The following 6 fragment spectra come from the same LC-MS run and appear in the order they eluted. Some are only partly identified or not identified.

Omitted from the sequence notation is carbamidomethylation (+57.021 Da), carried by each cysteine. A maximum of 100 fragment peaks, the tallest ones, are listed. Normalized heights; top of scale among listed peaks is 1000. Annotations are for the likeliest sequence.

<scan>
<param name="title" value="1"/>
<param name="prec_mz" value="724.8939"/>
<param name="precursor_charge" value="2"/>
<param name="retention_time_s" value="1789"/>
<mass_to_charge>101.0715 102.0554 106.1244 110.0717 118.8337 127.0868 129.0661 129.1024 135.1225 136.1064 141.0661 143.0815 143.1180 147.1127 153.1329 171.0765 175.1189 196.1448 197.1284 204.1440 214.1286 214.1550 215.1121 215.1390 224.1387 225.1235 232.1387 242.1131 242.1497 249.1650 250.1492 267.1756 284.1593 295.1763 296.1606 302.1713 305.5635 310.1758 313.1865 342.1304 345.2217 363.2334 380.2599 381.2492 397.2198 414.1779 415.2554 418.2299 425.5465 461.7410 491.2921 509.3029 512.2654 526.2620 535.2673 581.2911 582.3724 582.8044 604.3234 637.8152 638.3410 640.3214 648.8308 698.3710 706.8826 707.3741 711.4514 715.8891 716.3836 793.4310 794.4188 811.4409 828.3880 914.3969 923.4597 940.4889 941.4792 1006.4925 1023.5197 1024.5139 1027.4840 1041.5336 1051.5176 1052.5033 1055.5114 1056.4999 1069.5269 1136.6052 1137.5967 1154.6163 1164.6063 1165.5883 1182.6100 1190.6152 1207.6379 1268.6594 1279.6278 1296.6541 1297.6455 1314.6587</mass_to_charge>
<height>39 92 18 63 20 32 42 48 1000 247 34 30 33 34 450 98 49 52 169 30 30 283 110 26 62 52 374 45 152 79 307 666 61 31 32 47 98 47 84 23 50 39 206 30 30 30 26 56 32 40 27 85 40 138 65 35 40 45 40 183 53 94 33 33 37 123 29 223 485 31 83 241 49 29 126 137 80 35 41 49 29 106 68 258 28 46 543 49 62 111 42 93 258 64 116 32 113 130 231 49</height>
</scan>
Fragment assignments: {"102.0554": "imm E", "135.1225": "y1-18", "136.1064": "y1-17", "153.1329": "y1", "249.1650": "y2-18", "250.1492": "y2-17", "267.1756": "y2", "363.2334": "y3-17", "380.2599": "y3", "397.2198": "b7-18^2", "461.7410": "b8-18^2", "491.2921": "y4-18", "509.3029": "y4", "526.2620": "b9-18^2", "535.2673": "b9^2", "582.8044": "b10-18^2", "638.3410": "y5", "640.3214": "b11-17^2", "648.8308": "b11^2", "715.8891": "precursor-18^2", "716.3836": "precursor-17^2", "793.4310": "b7-18", "794.4188": "b7-17", "811.4409": "b7", "923.4597": "b8-17", "940.4889": "b8", "1041.5336": "a9", "1051.5176": "b9-18", "1052.5033": "b9-17", "1069.5269": "b9", "1154.6163": "a10", "1164.6063": "b10-18", "1165.5883": "b10-17", "1182.6100": "b10", "1268.6594": "a11", "1279.6278": "b11-17", "1296.6541": "b11"}
Interpretation: TR(+6.02)SLISM(+15.99)EEINK(+6.02)
Est. probability: 75%
Close rivals: none found

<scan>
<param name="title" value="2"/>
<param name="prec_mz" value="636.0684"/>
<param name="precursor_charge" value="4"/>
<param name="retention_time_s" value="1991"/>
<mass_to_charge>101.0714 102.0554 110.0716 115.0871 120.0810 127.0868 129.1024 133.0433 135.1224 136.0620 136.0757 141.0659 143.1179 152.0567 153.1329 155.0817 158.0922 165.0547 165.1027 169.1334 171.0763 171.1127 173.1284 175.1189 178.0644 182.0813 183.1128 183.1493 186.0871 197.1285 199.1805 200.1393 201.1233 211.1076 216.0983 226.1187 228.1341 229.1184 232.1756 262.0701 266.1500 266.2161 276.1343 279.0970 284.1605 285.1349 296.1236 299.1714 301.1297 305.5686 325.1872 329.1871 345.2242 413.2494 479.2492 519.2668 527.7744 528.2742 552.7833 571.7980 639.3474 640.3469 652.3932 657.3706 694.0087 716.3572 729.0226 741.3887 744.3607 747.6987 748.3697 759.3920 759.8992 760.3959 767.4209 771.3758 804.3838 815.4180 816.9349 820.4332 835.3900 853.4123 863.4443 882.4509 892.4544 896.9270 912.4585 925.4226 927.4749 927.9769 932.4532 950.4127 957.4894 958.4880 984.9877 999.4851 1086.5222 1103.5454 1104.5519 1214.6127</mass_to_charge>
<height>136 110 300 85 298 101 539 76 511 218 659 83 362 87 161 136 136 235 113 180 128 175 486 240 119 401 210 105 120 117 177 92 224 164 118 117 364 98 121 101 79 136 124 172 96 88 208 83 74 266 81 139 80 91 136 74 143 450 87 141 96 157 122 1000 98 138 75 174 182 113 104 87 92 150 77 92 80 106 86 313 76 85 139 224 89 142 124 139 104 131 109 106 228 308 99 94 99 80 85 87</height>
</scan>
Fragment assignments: {"101.0714": "imm Q", "102.0554": "imm E", "110.0716": "imm H", "120.0810": "imm F", "136.0757": "imm Y", "158.0922": "y1-17", "175.1189": "y1", "200.1393": "a2", "211.1076": "b2-17", "216.0983": "internal AGS", "228.1341": "b2", "299.1714": "b3", "325.1872": "internal PQV", "329.1871": "y6^2", "413.2494": "internal QGKV", "479.2492": "y8^2", "552.7833": "y9^2", "640.3469": "y6-17", "657.3706": "y6", "747.6987": "y20^3", "759.3920": "y13^2", "759.8992": "y13^2+i", "760.3959": "y13^2+2i", "771.3758": "y21^3", "820.4332": "y7", "927.4749": "y16^2", "927.9769": "y16^2+i", "957.4894": "y8", "958.4880": "y8+i", "984.9877": "y17^2", "1104.5519": "y9"}
Interpretation: INAGSQN(+0.98)AHQGKVEFHYPQVASR via the M+2 peak
Est. probability: 65%
Close rivals: INAGSQNAHQ(+0.98)GKVEFHYPQVASR via the M+2 peak 20%
Protein: Matrix extracellular phosphoglycoprotein (Mepe, Q8K4L6)

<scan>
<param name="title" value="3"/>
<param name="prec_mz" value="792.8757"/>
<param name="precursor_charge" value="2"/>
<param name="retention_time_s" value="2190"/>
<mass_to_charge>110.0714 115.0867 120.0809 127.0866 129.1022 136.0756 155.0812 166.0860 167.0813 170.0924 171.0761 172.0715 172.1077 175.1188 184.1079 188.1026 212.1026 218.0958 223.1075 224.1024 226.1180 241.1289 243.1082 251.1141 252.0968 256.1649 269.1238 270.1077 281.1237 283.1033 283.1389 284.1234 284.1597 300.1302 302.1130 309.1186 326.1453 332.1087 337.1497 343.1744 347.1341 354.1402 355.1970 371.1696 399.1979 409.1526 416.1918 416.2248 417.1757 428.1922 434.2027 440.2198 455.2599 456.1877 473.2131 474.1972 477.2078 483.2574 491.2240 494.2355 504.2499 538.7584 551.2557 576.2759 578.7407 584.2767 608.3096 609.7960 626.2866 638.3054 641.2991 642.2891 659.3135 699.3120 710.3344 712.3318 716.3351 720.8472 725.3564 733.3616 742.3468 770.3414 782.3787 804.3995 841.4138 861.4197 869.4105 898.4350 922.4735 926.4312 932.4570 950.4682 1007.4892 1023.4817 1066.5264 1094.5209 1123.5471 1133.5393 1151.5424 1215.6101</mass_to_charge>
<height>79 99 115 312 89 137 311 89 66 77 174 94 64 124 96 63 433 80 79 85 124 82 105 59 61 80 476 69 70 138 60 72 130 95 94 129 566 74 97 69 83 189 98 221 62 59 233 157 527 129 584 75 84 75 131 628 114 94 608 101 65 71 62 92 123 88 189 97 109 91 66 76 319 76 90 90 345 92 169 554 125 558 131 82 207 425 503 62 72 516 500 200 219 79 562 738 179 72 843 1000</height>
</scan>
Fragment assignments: {"120.0809": "imm F", "166.0860": "y1", "223.1075": "y2", "224.1024": "b3-18", "226.1180": "internal GPA", "269.1238": "internal GPN", "281.1237": "b4-18", "283.1389": "internal GPAG", "284.1234": "internal PGE", "326.1453": "internal GPNG", "337.1497": "y3", "343.1744": "internal GER", "416.1918": "y4-18", "417.1757": "y4-17", "434.2027": "y4", "474.1972": "y5-17", "491.2240": "y5", "494.2355": "internal PAGPNG", "538.7584": "b12-18^2", "576.2759": "b13^2", "584.2767": "b6", "626.2866": "internal PGERGE", "641.2991": "b7", "642.2891": "y7-17", "659.3135": "y7", "699.3120": "y8-17", "710.3344": "b16^2", "712.3318": "y15-17^2", "716.3351": "y8", "720.8472": "y15^2", "742.3468": "a8", "770.3414": "b8", "841.4138": "a9", "869.4105": "b9", "898.4350": "a10", "926.4312": "b10", "1023.4817": "b11", "1066.5264": "a12", "1094.5209": "b12", "1123.5471": "a13", "1133.5393": "b13-18", "1151.5424": "b13"}
Interpretation: GSPGERGEVGPAGPNGF
Est. probability: 99%
Close rivals: none found
Theoretical neutral mass: 1583.7328 Da
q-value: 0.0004
Protein: Collagen alpha-2(I) chain (Col1a2, Q01149)
Specificity: one end was not made by the enzyme

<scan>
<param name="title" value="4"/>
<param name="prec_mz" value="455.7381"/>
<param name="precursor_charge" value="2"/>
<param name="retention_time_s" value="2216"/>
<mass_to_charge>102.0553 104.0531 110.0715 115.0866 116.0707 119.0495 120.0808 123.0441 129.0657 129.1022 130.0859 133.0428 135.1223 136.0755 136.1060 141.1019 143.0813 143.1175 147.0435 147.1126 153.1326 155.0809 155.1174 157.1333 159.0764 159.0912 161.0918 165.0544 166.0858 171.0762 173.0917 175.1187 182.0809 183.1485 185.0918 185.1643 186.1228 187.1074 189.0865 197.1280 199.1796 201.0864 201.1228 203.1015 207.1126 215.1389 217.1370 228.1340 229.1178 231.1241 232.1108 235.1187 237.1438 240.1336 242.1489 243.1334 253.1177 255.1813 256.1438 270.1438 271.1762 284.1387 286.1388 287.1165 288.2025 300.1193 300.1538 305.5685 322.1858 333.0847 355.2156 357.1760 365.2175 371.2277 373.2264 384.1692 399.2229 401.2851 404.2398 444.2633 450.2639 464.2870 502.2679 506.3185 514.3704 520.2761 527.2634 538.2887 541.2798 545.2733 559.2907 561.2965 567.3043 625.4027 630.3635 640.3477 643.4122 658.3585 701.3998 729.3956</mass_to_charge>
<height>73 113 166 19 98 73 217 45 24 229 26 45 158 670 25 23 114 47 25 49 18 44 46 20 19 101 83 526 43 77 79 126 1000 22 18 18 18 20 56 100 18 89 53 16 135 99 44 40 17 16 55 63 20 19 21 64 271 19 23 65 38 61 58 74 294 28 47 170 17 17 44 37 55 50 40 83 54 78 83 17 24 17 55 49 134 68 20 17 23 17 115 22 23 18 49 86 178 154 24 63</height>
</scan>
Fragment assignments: {"102.0553": "imm E", "104.0531": "imm M", "136.0755": "imm Y", "182.0809": "y1", "228.1340": "internal GVA", "253.1177": "y2", "286.1388": "internal EGV", "300.1538": "internal IEG", "355.2156": "b3-18", "357.1760": "internal EGVA", "373.2264": "b3", "399.2229": "internal IEGV", "502.2679": "b4", "541.2798": "b5-18", "559.2907": "b5", "630.3635": "a6", "640.3477": "b6-18", "658.3585": "b6", "701.3998": "a7", "729.3956": "b7"}
Interpretation: KMIEGVAY
Est. probability: 98%
Close rivals: none found
Theoretical neutral mass: 909.4630 Da
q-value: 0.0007
Protein: Myosin-binding protein C, slow-type (Mybpc1, A0A571BEN1)
Specificity: one end was not made by the enzyme

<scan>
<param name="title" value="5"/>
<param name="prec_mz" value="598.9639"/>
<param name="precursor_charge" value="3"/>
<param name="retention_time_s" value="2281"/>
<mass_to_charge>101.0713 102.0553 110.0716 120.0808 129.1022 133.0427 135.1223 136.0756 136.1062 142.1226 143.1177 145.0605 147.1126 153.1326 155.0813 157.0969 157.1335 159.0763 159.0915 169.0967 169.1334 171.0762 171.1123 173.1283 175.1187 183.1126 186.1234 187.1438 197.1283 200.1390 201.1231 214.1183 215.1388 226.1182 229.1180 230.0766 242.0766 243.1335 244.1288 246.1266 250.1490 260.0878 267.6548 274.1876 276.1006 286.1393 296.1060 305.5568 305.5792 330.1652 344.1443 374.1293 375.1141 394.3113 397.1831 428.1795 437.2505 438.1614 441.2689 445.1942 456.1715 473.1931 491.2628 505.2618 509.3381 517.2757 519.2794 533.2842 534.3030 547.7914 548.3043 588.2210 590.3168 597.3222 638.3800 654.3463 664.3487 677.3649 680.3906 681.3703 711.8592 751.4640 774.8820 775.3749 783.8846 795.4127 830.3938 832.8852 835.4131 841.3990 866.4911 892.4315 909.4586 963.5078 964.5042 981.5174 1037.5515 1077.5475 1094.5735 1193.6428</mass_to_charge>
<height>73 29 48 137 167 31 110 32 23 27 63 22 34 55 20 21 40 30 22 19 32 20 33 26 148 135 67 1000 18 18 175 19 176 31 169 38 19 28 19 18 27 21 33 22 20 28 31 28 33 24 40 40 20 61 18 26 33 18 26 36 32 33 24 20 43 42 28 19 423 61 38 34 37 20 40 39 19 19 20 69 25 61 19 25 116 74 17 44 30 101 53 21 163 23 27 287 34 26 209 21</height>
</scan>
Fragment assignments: {"120.0808": "imm F", "136.0756": "imm Y", "175.1187": "y1", "201.1231": "a2", "229.1180": "b2", "242.0766": "internal DGS-18", "260.0878": "internal DGS", "267.6548": "y4^2", "274.1876": "y2", "286.1393": "b3", "374.1293": "internal GSDN", "375.1141": "internal DGSD", "437.2505": "y3", "517.2757": "y4-17", "519.2794": "y8^2", "534.3030": "y4", "547.7914": "y9^2", "597.3222": "y10^2", "654.3463": "y11^2", "664.3487": "y5-17", "681.3703": "y5", "711.8592": "y12^2", "774.8820": "y14-18^2", "775.3749": "y14-17^2", "783.8846": "y14^2", "795.4127": "y6", "832.8852": "y15-17^2", "841.3990": "y15^2", "892.4315": "y7-17", "909.4586": "y7", "1037.5515": "y8", "1077.5475": "y9-17", "1094.5735": "y9", "1193.6428": "y10"}
Interpretation: LDGSDNVGKNNFPYVR
Est. probability: 99%
Close rivals: none found
Theoretical neutral mass: 1793.8697 Da
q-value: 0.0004
Protein: Collagen alpha-3(VI) chain (Col6a3, E9PWQ3)
Specificity: one end was not made by the enzyme

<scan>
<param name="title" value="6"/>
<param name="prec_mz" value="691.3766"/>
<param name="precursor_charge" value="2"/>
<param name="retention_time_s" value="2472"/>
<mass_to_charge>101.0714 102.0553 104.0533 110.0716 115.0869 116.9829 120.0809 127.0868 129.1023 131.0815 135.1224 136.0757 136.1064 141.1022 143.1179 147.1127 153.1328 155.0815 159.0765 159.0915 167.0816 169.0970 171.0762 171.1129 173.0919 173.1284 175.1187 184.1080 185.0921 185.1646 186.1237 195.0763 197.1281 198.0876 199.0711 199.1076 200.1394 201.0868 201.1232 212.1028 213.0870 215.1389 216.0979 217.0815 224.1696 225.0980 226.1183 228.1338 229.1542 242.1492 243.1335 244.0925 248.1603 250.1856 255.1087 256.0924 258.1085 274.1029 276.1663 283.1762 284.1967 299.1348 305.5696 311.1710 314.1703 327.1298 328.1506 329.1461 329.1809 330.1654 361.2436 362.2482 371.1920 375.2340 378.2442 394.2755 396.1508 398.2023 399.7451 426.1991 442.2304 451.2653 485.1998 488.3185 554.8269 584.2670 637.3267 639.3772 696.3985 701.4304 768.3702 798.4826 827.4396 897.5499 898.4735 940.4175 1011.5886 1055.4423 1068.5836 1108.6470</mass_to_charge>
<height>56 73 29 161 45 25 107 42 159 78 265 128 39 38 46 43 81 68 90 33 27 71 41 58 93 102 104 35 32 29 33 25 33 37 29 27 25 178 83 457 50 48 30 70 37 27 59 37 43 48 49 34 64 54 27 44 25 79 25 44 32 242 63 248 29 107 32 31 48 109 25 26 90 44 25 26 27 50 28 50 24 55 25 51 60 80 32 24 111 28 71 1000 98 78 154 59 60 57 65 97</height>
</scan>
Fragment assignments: {"102.0553": "imm E", "104.0533": "imm M", "135.1224": "y1-18", "136.1064": "y1-17", "153.1328": "y1", "173.0919": "a2", "201.0868": "b2", "224.1696": "y2", "314.1703": "b3", "371.1920": "b4", "394.2755": "y4", "639.3772": "y7", "696.3985": "y8", "827.4396": "y9", "898.4735": "y10", "1068.5836": "y12"}
Interpretation: AEIGIAMGSGTAVAK(+6.02)
Est. probability: 90%
Close rivals: none found
Theoretical neutral mass: 1380.7378 Da
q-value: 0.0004

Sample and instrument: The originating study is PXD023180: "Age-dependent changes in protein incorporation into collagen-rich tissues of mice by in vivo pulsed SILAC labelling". The sample is from Mus musculus. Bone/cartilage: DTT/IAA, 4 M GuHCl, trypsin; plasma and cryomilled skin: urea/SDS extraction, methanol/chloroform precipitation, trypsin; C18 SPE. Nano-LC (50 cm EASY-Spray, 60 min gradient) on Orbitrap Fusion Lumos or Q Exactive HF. Experimental condition: treatment: pulsed SILAC heavy lysine diet. Protease: trypsin. Fragmentation used: HCD.